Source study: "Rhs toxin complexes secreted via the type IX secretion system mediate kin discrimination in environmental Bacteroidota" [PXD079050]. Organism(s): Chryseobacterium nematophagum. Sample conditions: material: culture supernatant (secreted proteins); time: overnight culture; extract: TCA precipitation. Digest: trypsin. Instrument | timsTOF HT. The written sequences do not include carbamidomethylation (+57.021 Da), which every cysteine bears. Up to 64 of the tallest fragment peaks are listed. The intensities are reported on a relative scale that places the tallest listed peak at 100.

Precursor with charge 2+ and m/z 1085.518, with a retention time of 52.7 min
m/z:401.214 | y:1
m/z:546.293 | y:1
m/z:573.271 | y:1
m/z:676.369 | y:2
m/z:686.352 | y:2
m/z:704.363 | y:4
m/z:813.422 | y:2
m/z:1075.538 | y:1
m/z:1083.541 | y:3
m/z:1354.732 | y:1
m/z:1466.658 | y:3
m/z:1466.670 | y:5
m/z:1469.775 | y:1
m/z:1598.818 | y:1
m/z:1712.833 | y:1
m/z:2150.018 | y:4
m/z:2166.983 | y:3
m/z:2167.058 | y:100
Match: GVEFLSAPPEAYYDMVPER (confidence 60%)
Neutral mass: 2169.021 Da
Peak labels: y3 = 401.21 | b5 = 546.29 | a7 = 676.37 | b7-H2O = 686.35 | b7 = 704.36 | y12 = 1466.66